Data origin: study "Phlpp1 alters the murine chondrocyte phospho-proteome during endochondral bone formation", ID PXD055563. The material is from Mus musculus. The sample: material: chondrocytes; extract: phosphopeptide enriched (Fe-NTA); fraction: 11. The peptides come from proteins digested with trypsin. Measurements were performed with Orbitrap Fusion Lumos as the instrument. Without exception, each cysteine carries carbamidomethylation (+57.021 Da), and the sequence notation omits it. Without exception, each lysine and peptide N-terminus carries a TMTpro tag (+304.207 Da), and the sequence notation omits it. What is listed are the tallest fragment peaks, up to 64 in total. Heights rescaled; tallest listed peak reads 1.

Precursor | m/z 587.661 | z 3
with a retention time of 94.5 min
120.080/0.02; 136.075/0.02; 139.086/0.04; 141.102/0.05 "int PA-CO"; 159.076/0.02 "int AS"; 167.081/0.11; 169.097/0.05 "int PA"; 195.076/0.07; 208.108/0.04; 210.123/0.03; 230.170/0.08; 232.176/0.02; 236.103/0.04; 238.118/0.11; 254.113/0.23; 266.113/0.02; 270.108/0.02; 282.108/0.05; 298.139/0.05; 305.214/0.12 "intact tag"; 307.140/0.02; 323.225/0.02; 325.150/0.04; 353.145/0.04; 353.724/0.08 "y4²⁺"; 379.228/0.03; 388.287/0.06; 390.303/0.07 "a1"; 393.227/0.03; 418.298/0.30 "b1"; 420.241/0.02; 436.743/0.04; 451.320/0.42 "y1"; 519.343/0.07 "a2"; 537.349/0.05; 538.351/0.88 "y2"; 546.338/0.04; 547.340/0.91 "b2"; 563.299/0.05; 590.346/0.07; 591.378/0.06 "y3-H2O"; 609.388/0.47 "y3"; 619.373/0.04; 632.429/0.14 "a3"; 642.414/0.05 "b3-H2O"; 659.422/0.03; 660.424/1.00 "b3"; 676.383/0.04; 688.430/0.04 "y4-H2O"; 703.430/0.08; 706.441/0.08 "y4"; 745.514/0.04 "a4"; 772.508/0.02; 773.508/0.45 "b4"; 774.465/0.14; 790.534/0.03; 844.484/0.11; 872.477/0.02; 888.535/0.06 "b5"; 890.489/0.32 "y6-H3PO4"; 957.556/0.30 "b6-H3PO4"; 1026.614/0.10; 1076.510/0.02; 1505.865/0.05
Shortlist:
1. IEILDS(+79.97)PASK - firm, 99%
PTMs: phosphorylation on S6; Molecular formula: C63[13C]14H132N13[15N]4O26P; Monoisotopic mass: 1759.9618 Da; Share of listed intensity explained: 73%; Protein: NOP protein chaperone 1 (Nopchap1, Q9CX66); Position in protein: 172-181; Neutral mass: 1759.961 Da